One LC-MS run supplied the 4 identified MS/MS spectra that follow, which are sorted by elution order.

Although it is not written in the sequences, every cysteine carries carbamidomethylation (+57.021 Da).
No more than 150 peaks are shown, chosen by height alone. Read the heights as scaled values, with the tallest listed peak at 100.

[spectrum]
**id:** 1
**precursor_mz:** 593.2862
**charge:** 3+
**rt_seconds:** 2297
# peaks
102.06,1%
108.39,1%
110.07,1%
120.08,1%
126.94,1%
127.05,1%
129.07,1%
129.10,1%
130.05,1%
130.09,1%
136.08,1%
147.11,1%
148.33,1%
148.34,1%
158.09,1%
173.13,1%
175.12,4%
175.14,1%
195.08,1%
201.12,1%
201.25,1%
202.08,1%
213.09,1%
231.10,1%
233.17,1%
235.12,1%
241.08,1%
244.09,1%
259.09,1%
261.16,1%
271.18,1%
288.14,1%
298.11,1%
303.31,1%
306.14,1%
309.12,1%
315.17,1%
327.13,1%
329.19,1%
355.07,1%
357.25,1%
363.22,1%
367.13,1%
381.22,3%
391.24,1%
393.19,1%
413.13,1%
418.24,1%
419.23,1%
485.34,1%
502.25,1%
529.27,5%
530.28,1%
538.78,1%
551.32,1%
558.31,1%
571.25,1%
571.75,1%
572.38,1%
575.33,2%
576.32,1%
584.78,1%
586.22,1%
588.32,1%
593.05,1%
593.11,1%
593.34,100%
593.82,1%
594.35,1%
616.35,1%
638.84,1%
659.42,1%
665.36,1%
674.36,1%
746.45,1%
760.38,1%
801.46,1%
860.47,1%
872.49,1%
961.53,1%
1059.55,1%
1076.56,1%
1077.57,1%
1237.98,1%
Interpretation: EEGDATVDTNSSSKPLK
Match probability: 99%
Close rivals: -
Mods: none | Formula: C72H120N20O32 | Cleavages seen: 13 of 16
Peaks accounted for:
y1: 147.11
y3: 357.25
y4: 485.34
y5: 572.38
y6: 659.42
y7: 746.45
y8: 860.47
y9: 961.53
y10: 1076.56
y10^2: 538.78
y11^2: 588.32
y12^2: 638.84
y13^2: 674.36
y15^2: 760.38
b2: 259.09
y1-H2O: 129.10
y1-NH3: 130.09
y10-NH3: 1059.55
y13-H2O^2: 665.36
b2-H2O: 241.08
b3-H2O: 298.11
b4-H2O: 413.13
a1: 102.06
a2: 231.10
int(GDA): 244.09
y10 M+1: 1077.57

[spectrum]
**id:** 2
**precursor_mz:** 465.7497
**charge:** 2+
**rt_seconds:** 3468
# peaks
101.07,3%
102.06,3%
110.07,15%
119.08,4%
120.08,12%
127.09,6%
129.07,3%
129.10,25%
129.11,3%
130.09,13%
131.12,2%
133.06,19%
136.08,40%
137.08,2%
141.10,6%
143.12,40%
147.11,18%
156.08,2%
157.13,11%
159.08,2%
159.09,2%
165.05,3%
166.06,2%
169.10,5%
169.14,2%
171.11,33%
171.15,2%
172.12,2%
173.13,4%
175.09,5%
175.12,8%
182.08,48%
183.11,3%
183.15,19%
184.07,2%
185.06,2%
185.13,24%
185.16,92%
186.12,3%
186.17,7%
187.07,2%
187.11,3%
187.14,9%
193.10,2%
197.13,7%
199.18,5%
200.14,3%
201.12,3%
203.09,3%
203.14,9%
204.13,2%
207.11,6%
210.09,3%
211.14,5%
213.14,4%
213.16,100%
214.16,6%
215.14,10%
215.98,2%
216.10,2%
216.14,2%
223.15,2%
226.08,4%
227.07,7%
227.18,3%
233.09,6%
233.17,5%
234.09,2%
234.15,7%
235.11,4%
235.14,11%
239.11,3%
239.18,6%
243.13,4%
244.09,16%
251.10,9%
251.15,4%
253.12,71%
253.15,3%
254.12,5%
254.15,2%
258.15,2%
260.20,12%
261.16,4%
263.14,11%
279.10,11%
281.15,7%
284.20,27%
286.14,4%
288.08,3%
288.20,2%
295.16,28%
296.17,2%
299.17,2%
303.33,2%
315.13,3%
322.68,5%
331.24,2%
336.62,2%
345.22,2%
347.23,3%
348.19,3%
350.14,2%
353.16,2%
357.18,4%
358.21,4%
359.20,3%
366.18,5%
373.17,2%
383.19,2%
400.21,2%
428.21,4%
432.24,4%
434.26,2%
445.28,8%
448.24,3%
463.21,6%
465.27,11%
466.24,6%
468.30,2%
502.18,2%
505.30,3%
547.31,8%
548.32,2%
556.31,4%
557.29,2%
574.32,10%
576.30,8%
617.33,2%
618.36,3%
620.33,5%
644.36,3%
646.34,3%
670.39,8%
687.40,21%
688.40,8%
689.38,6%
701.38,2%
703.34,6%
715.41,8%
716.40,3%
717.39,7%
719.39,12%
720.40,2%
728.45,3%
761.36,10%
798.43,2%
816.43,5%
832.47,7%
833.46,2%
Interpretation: DQLENALK
Match probability: 90%
Close rivals: -
Mods: none | Formula: C39H67N11O15 | Cleavages seen: 6 of 7
Peaks accounted for:
y1: 147.11
y2: 260.20
y3: 331.24
y4: 445.28
y5: 574.32
y6: 687.40
b2: 244.09
b3: 357.18
y1-H2O: 129.10
y1-NH3: 130.09
y5-H2O: 556.31
y5-NH3: 557.29
y7-NH3: 798.43
b2-H2O: 226.08
b2-NH3: 227.07
a2: 216.10
Q immonium: 101.07
E immonium: 102.06
y6 M+1: 688.40

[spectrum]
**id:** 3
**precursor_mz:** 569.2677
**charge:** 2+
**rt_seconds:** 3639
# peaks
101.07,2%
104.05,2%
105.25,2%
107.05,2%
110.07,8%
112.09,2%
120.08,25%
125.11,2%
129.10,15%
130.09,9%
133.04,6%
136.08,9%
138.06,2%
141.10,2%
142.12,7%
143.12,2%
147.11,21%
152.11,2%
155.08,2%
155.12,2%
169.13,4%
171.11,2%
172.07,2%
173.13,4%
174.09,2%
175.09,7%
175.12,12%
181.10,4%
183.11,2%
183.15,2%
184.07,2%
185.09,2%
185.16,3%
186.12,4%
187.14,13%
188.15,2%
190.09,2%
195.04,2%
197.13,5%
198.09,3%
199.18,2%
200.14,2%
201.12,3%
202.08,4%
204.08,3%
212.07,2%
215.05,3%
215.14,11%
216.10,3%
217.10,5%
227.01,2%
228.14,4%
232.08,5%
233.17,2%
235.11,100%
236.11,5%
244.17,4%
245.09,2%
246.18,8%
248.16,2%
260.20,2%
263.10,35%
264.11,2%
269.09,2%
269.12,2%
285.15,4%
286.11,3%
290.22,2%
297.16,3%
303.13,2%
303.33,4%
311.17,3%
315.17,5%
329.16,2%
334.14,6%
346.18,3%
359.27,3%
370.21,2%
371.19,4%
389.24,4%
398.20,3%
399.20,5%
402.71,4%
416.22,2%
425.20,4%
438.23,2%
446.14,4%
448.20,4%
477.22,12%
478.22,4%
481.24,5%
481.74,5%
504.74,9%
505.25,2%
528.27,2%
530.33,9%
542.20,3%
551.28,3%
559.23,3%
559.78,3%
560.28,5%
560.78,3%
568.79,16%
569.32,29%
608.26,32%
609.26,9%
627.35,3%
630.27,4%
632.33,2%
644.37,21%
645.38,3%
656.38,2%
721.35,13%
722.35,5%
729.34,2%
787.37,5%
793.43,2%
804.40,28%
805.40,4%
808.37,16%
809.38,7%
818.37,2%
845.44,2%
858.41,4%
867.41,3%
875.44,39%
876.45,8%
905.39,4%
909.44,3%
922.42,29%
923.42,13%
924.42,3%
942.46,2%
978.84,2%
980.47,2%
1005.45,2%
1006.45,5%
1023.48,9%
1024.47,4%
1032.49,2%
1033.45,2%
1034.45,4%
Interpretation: DFACNGNIVK
Match probability: 90%
Close rivals: -
Mods: only the fixed ones | Formula: C48H76N14O16S | Cleavages seen: 7 of 9
Peaks accounted for:
y1: 147.11
y2: 246.18
y3: 359.27
y5: 530.33
y6: 644.37
y7: 804.40
y7^2: 402.71
y8: 875.44
y8^2: 438.23
b2: 263.10
b3: 334.14
y1-H2O: 129.10
y1-NH3: 130.09
y6-NH3: 627.35
y7-NH3: 787.37
y8-NH3: 858.41
b2-H2O: 245.09
a2: 235.11
int(NI-CO): 200.14
int(AC-CO): 204.08
int(NI): 228.14
int(AC): 232.08
int(GNI): 285.15
int(NGN): 286.11
int(NGNI): 399.20
int(CNGN): 446.14
F immonium: 120.08
C(cam) immonium: 133.04
a2 M+1: 236.11
b2 M+1: 264.11
y6 M+1: 645.38
y7 M+1: 805.40
y8 M+1: 876.45

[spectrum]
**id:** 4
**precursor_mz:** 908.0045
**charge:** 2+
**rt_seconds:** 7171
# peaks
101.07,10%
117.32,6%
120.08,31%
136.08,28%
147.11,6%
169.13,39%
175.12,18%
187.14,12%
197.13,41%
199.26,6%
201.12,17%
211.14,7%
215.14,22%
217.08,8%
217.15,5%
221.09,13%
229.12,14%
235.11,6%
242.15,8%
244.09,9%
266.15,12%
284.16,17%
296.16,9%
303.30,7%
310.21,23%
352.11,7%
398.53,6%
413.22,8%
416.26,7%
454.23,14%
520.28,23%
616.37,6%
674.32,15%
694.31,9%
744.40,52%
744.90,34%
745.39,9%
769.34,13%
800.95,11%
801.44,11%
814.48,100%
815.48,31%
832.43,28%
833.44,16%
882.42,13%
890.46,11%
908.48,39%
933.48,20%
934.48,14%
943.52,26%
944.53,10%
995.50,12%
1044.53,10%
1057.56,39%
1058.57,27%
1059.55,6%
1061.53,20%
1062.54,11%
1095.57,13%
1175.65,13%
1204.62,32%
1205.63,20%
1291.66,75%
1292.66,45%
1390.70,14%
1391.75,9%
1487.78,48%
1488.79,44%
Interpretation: LTLPVSFNEPTSLLQR
Match probability: 99%
Close rivals: -
Mods: none | Formula: C82H135N21O25 | Cleavages seen: 11 of 15
Peaks accounted for:
y1: 175.12
y3: 416.26
y5: 616.37
y7: 814.48
y8: 943.52
y9: 1057.56
y10: 1204.62
y11: 1291.66
y12: 1390.70
y13: 1487.78
y13^2: 744.40
y14^2: 800.95
b2: 215.14
y9-H2O^2: 520.28
b2-H2O: 197.13
b3-H2O: 310.21
a2: 187.14
int(SL): 201.12
int(LP): 211.14
int(SF): 235.11
int(LQ): 242.15
int(NE): 244.09
int(PVS-H2O): 266.15
int(PVS): 284.16
int(PVSFNE): 674.32
Q immonium: 101.07
F immonium: 120.08
y13^2 M+1: 744.90
y13^2 M+2: 745.39
y7 M+1: 815.48
y9 M+1: 1058.57
y10 M+1: 1205.63
y11 M+1: 1292.66
y13 M+1: 1488.79

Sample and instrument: Proteins were subjected to digestion with trypsin. Fragmentation was done with HCD.